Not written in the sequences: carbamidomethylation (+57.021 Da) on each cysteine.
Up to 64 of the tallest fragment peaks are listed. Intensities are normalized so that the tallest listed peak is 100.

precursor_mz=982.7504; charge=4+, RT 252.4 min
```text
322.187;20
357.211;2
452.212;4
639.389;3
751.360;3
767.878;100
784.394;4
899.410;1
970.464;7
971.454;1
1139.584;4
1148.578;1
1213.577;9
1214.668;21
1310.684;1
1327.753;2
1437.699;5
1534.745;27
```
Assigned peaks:
y2 322.187
b4 357.211
internal-PPEQ 452.212
y13++ 767.878
y6 784.394
y7 899.410
y8 970.464
b22-NH3++ 1139.584
y20++ 1148.578
b13 1310.684
y12 1437.699
y13 1534.745
Assignment: SVGLLGNVEGEVRPQPFVEDTAVPPEQLADYIADFR
Match probability: 90%
Next best: n/a
Formula: C176H271N45O57 | Intensity explained: 82% | Bond coverage: 9 of 35 | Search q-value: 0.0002 | Neutral mass: 3926.972 Da

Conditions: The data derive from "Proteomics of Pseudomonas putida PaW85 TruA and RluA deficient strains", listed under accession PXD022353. Taxon: Pseudomonas putida KT2440. Experimental condition: strain: PaW85 (KT2440 isogenic); material: whole cells; genotype: wild type; medium: M9 glucose + casamino acids; time: mid-log phase. Protein cleavage by trypsin. Instrument = LTQ Orbitrap XL.